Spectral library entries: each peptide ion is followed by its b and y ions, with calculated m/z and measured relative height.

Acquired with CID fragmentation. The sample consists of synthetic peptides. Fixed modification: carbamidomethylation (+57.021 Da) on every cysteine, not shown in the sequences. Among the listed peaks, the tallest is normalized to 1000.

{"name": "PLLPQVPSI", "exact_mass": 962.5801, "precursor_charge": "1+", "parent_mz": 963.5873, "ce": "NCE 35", "mzs": [316.187,324.228,415.255,421.281,549.340,640.366,648.408,745.461,753.451,832.493], "intensities": [20,20,30,20,90,410,1000,20,100,40], "annotation": ["y3","b3","y4","b4","b5","y6","b6","b7","y7","b8"]}

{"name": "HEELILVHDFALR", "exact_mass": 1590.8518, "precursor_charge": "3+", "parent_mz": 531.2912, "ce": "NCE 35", "mzs": [175.119,267.109,288.203,359.240,368.205,379.701,396.151,417.740,429.235,485.777,486.269,506.309,509.235,542.319,543.783,598.861,617.317,621.336,622.320,652.835,663.382,709.377,727.904,735.404,758.394,834.472,857.463,970.547,971.531], "intensities": [50,120,40,80,30,1000,50,30,200,110,270,400,140,60,240,90,70,810,600,140,270,60,540,480,670,510,180,90,50], "annotation": ["y1","b2","y2","y3","b6++","y6++","b3","b7++","y7++","y8++","b8++","y4","b4","y9++","b9++","y10++","b10++","y5","b5","b11++","y11++","b12++","y12++","b6","y6","b7","y7","y8","b8"]}

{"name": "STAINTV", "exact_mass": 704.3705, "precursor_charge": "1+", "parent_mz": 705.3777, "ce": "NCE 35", "mzs": [260.124,333.177,373.208,446.261,487.251,517.298,588.299], "intensities": [70,220,270,130,460,170,1000], "annotation": ["b3","y3","b4","y4","b5","y5","b6"]}

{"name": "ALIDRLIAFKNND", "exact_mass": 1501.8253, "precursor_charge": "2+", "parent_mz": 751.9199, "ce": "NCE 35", "mzs": [248.088,298.213,362.131,398.258,411.211,413.239,433.777,490.226,507.311,545.804,569.341,571.358,603.317,628.380,637.294,659.859,682.425,685.401,708.331,716.401,795.509,821.415,866.546,934.499,1013.614,1090.600,1141.709,1205.627,1255.752,1318.711], "intensities": [20,10,100,20,20,30,10,290,10,130,120,220,100,510,330,140,190,1000,620,50,570,60,510,70,600,50,400,30,40,10], "annotation": ["y2","b3","y3","b7++","y7++","b4","b8++","y4","b9++","y9++","b5","b10++","y10++","b11++","y5","y11++","b6","b12++","y6","y12++","b7","y7","b8","y8","b9","y9","b10","y10","b11","y11"]}

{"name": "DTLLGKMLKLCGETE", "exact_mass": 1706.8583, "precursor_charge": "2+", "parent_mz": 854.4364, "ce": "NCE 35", "mzs": [249.108,330.166,378.151,418.695,435.172,443.250,475.237,500.271,500.797,540.757,557.339,595.203,604.804,628.366,633.315,637.354,665.865,689.857,708.287,730.386,746.399,759.407,780.910,796.923,836.382,872.491,949.466,1000.586,1080.506,1113.670,1208.601,1265.623,1273.701,1330.722,1378.707,1459.765], "intensities": [20,140,20,10,20,130,20,70,30,20,20,160,50,70,120,70,60,260,250,170,190,300,490,420,1000,390,350,230,500,320,170,590,130,30,90,60], "annotation": ["y2","b3","y3","y7++","y4","b4","y8++","b5","b9++","y9++","b10++","y5","y10++","b6","y11++","b11++","b12++","y12++","y6","b13++","y13++","b7","b14++","y14++","y7","b8","y8","b9","y9","b10","y10","y11","b11","b12","y12","b13"]}

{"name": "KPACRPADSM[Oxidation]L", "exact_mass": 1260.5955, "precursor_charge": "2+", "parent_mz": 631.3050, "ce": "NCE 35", "mzs": [226.155,279.137,366.169,448.724,492.240,565.758,567.258,613.324,649.286,896.441,965.418,1036.455,1133.508], "intensities": [100,200,200,400,150,450,1000,350,150,550,250,300,450], "annotation": ["b2","y2","y3","b8++","b9++","b10++","y10++","b5","y6","b8","y8","y9","y10"]}

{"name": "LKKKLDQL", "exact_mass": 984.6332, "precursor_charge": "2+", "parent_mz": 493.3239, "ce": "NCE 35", "mzs": [242.186,260.160,363.747,370.281,372.734,375.187,427.777,436.782,498.376,611.460,616.366,726.487,744.461,872.556], "intensities": [240,60,110,30,610,20,270,600,10,50,130,290,1000,30], "annotation": ["b2","y2","b6++","b3","y6++","y3","b7++","y7++","b4","b5","y5","b6","y6","y7"]}

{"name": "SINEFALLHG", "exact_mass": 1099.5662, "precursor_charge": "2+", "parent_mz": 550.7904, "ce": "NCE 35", "mzs": [201.123,213.098,315.166,326.182,329.190,439.266,444.209,450.732,507.274,510.303,513.274,591.277,657.372,662.314,775.398,786.414,888.483,900.457], "intensities": [120,160,50,160,20,500,350,420,130,670,980,180,1000,210,100,350,100,710], "annotation": ["b2","y2","b3","y3","y6++","y4","b4","y8++","y9++","y5","b9++","b5","y6","b6","b7","y7","b8","y8"]}

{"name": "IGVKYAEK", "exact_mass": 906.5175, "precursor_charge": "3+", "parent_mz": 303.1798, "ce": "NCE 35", "mzs": [147.113,171.113,255.632,319.679,347.193,369.213,397.724,398.276,510.256], "intensities": [10,30,20,20,10,180,1000,460,20], "annotation": ["y1","b2","y4++","y5++","y3","y6++","y7++","b4","y4"]}

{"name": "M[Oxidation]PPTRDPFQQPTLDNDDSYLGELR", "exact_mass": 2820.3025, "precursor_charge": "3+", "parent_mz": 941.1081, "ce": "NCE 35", "mzs": [288.203,417.246,474.267,476.740,479.726,534.254,543.755,587.351,591.275,599.297,607.785,648.789,656.311,705.331,706.835,714.324,750.414,755.855,763.377,804.381,811.377,820.891,837.446,868.410,877.912,932.440,952.473,958.445,992.939,1005.974,1036.455,1054.500,1067.500,1086.504,1112.014,1117.987,1174.529,1181.543,1190.064,1214.562,1240.588,1267.561,1289.114,1296.570,1324.103,1337.641,1409.654,1412.663,1510.702,1607.755,1735.813], "intensities": [50,20,150,10,20,40,150,120,20,120,450,20,70,30,110,130,90,120,170,1000,40,160,150,190,80,80,110,100,30,10,60,120,110,230,30,20,150,190,20,490,20,80,200,260,10,20,70,30,30,220,10], "annotation": ["y2","y3","y4","y8++","b8++","y9++","b9++","y5","y10++","b5","b10++","y11++","b11++","y12++","b12++","b6","y6","y13++","b13++","y14++","b7","b14++","y7","y15++","b15++","y16++","y8","b8","b17++","y17++","b18++","y18++","y9","b9","y19++","b19++","b20++","y10","y20++","b10","y21++","b22++","y22++","y11","b23++","y23++","y12","b12","y13","y14","y15"]}

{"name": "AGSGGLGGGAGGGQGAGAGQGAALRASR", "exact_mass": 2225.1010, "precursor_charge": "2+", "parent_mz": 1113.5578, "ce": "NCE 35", "mzs": [333.188,443.225,489.289,557.268,602.373,614.289,621.837,673.410,685.326,685.866,714.377,742.348,744.448,771.398,799.369,801.469,806.917,835.427,856.391,863.938,892.449,929.528,947.467,948.991,977.502,982.986,984.449,986.549,1006.012,1026.502,1041.471,1049.528,1057.586,1078.039,1169.529,1185.645,1240.567,1242.666,1297.588,1370.725,1425.646,1427.746,1482.668,1484.768,1541.789,1553.705,1624.742,1726.869,1783.891,1893.927,1964.964], "intensities": [125,42,104,62,42,146,104,62,125,42,167,438,125,458,42,250,167,625,188,396,646,125,83,521,312,83,250,250,917,62,354,1000,146,396,292,167,104,208,83,83,188,104,333,62,83,167,83,21,42,125,42], "annotation": ["y3","b6","y4","b8","y5","b9","y14++","y6","b10","y15++","y16++","b11","y7","y18++","b12","y8","y19++","y20++","b13","y21++","y22++","y9","b25++","y23++","y24++","b26++","b14","y10","y25++","b27++","b15","y26++","y11","y27++","b17","y13","b18","y14","b19","y15","b20","y16","b21","y17","y18","b22","b23","y21","y22","b25","b26"]}